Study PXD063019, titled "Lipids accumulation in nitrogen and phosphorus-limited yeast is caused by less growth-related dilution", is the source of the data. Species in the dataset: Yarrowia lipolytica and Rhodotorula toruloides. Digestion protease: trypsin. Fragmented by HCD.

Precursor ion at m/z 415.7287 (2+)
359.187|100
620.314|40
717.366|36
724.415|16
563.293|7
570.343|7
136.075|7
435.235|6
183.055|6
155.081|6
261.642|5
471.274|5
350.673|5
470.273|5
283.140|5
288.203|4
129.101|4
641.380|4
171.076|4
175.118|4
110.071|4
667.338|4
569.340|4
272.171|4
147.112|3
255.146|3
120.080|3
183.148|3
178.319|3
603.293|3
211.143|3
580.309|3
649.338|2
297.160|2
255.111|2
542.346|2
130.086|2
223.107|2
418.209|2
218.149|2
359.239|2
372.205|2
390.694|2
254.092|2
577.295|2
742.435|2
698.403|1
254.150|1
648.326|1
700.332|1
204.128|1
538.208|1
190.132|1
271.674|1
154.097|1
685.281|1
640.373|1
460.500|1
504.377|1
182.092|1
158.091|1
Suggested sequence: IPGQYPR
P(correct): 0.99
PTMs: none
Formula: C38H59N11O10
Error: -2.2 ppm
Backbone bonds with an ion: 6 of 6
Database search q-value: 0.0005
Residues the ladder does not order: none
Identified fragments: 136.075 (imm(Y)); 155.081 (internal PG); 158.091 (y1-17); 175.118 (y1); 183.148 (a2); 211.143 (b2); 255.146 (y2-17); 272.171 (y2); 283.140 (internal PGQ); 350.673 (y6-17(2+)); 359.187 (y6(2+)); 418.209 (y3-17); 435.235 (y3); 563.293 (y4); 603.293 (y5-17); 620.314 (y5); 717.366 (y6)